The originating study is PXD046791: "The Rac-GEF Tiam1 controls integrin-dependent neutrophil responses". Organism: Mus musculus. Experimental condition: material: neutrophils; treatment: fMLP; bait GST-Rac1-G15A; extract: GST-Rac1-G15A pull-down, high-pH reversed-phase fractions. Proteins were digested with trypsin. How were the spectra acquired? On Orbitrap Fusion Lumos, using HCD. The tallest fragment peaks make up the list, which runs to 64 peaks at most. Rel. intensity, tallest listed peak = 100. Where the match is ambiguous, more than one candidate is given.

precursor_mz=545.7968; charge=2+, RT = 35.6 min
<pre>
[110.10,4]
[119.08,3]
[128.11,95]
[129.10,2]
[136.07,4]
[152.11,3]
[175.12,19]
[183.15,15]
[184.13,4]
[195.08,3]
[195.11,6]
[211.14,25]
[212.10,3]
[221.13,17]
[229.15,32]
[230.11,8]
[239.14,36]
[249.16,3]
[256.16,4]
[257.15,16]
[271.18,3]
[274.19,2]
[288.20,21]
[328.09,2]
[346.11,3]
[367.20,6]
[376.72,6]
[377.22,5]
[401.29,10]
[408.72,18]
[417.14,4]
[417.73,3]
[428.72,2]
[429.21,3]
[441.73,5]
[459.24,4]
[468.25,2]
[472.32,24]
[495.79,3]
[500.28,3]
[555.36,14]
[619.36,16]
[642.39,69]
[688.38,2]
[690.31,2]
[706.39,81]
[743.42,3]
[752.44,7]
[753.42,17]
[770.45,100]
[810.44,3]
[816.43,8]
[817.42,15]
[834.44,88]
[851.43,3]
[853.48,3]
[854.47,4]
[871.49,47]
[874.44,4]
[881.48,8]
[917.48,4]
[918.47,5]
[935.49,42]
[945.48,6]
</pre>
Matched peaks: 175.12 y1, 288.20 y2, 401.29 y3, 472.32 y4, 619.36 y5, 706.39 y6, 834.44 y7, 417.73 y7++, 935.49 y8, 468.25 y8++, 257.15 b2, 690.31 b6, 271.18 y2-NH3, 555.36 y5-CH4SO, 642.39 y6-CH4SO, 688.38 y6-H2O, 770.45 y7-CH4SO, 816.43 y7-H2O, 817.42 y7-NH3, 408.72 y7-H2O++, 871.49 y8-CH4SO, 917.48 y8-H2O, 918.47 y8-NH3, 459.24 y8-H2O++, 239.14 b2-H2O, 367.20 b3-H2O, 128.11 a1, 229.15 a2, 212.10 internal-TQ-H2O, 230.11 internal-TQ
Interpretation: (+42.01)-LTQSM(+15.99)AIIR (0.80)
Observed mass: 1089.579 Da